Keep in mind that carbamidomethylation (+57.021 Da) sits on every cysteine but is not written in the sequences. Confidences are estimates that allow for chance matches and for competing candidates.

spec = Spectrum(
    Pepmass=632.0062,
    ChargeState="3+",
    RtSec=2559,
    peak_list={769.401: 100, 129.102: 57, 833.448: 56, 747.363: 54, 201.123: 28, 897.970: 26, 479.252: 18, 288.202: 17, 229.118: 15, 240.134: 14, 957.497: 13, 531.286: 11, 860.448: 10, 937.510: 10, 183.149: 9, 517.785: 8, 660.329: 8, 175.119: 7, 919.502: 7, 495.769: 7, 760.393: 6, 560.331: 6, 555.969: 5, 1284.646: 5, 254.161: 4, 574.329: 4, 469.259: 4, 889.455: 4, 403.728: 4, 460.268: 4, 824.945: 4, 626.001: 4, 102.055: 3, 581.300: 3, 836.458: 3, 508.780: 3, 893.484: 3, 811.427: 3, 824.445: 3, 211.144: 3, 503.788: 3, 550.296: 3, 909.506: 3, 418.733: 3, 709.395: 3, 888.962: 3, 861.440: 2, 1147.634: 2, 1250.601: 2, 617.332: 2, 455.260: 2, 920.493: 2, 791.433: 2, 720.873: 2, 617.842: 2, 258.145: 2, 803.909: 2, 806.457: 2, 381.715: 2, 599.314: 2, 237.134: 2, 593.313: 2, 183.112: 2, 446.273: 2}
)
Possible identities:
#1 VEKPRPETPISENEIR (99%)
Mods: none | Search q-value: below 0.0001 | Order not shown by the fragments: P6-E7, N13-E14
Annotation: 175.12: y_1+ | 288.20: y_2+ | 531.29: y_4+ | 660.33: y_5+ | 747.36: y_6+ | 860.45: y_7+ | 957.50: y_8+ | 479.25: y_8++ | 1284.65: y_11+ | 720.87: y_12++ | 769.40: y_13++ | 833.45: y_14++ | 555.97: y_14+++ | 897.97: y_15++ | 229.12: b_2+ | 836.46: b_7+ | 418.73: b_7++ | 937.51: b_8+ | 469.26: b_8++ | 517.79: b_9++ | 1147.63: b_10+ | 574.33: b_10++ | 617.84: b_11++ | 803.91: b_14++ | 760.39: y_13-H2O++ | 824.45: y_14-H2O++ | 888.96: y_15-H2O++ | 889.46: y_15-NH3++ | 919.50: b_8-H2O+ | 920.49: b_8-NH3+ | 508.78: b_9-H2O++ | 201.12: a_2+ | 626.00: parent-H2O+++ | 183.15: int(PI-CO) | 211.14: int(PI) | 240.13: int(EK-H2O) | 254.16: int(PR) | 258.15: int(EK) | 581.30: int(PRPET) | 102.06: E immonium | 824.95: y_14-H2O++ M+1

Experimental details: The sample was sourced from Marchantia polymorpha. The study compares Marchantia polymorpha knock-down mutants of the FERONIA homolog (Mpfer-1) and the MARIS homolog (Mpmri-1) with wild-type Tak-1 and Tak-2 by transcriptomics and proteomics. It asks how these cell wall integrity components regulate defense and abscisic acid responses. The sample: run type: fraction series; material: thallus with rhizoids; pooled conditions: Tak-1, Tak-2, Mpfer-1, Mpmri-1; extract: strong cation exchange fractionation; fraction: SCX fraction 8. Digestion protease: trypsin. The instrument in this experiment was Q Exactive Plus; ions were fragmented by HCD.